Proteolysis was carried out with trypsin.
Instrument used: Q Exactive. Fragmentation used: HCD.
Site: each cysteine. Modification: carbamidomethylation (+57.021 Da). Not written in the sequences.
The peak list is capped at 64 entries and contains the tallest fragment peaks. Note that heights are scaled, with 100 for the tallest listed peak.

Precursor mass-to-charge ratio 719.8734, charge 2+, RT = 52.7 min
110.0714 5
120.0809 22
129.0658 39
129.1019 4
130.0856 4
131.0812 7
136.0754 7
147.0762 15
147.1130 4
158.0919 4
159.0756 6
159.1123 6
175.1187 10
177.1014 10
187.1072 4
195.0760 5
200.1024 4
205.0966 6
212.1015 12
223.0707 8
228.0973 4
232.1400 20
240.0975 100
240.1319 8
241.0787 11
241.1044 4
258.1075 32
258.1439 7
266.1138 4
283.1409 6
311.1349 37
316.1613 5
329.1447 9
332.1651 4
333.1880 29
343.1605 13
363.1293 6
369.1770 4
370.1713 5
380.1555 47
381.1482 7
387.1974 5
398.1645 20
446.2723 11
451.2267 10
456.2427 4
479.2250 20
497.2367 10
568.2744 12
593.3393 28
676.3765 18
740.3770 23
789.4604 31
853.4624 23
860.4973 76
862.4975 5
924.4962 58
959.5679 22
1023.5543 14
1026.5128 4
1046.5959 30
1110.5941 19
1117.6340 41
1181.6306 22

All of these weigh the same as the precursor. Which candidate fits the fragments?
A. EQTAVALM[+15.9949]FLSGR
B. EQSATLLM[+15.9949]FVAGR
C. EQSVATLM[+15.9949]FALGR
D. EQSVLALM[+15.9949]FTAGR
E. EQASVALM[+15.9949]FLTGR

Answer: E
The matched b and y ions number 4 for A, 5 for B, 5 for C, 4 for D and 13 for E.

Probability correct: 0.99
Ion assignments: y1 at 175.1187; y2 at 232.1400; y3 at 333.1880; y4 at 446.2723; y5 at 593.3393; y6 at 740.3770; y7 at 853.4624; y8 at 924.4962; y9 at 1023.5543; y10 at 1110.5941; y11 at 1181.6306; b2 at 258.1075; b3 at 329.1447; y1-NH3 at 158.0919; y3-NH3 at 316.1613; y6-CH4SO at 676.3765; y7-CH4SO at 789.4604; y8-CH4SO at 860.4973; y9-CH4SO at 959.5679; y10-CH4SO at 1046.5959; y11-CH4SO at 1117.6340; b2-H2O at 240.0975; b2-NH3 at 241.0787; b3-H2O at 311.1349; b4-H2O at 398.1645; b5-H2O at 497.2367; b6-H2O at 568.2744; internal AS-CO at 131.0812; internal AS at 159.0756; internal SV-CO at 159.1123; internal SV at 187.1072; internal QA at 200.1024; internal ASV-H2O at 240.1319; internal ASV at 258.1439; internal ALM[+15.9949] at 332.1651; imm. F at 120.0809